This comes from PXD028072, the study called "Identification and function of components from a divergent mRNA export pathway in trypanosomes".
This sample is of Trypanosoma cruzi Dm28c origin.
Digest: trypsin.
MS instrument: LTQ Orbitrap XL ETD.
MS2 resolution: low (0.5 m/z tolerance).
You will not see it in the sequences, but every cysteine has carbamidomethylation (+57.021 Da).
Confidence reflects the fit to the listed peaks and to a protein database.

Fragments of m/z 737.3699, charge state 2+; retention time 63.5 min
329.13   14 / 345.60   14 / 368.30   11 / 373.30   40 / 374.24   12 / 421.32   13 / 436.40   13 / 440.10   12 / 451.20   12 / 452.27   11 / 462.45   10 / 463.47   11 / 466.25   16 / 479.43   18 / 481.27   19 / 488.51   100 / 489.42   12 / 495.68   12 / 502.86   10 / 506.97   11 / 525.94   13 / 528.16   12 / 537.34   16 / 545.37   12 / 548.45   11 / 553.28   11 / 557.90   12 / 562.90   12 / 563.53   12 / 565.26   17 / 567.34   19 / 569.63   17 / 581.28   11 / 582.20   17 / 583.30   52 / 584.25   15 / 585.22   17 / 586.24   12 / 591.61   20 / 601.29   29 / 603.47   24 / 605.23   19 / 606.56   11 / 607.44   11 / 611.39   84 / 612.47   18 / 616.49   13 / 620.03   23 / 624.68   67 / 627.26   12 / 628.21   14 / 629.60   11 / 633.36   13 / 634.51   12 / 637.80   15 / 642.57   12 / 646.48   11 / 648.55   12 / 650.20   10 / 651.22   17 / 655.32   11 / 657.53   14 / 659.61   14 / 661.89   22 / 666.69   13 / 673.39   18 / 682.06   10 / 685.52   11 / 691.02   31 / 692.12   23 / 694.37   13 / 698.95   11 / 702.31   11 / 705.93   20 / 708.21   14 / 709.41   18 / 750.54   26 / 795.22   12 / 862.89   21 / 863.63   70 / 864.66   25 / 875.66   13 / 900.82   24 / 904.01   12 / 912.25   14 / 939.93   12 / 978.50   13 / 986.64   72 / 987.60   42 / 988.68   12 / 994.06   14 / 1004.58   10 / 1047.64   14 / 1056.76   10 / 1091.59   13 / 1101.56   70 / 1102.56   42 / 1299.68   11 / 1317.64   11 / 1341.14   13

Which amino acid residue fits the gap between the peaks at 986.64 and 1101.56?
The residue mass of aspartate (D) is 115.03, which matches the gap of 114.92.

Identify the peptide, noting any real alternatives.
{"(pyro)-QDRLDIFDDVVR": 0.99}

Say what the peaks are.
y3 (373.30), y4 (488.51), y5 (603.47), y6 (750.54), y7 (863.63), y10++ (624.68), b5 (611.39), b8 (986.64), b9 (1101.56), b11 (1299.68), b4-NH3 (479.43), y3 M+1 (374.24), y4 M+1 (489.42), b5 M+1 (612.47), y7 M+1 (864.66), b8 M+1 (987.60), b9 M+1 (1102.56)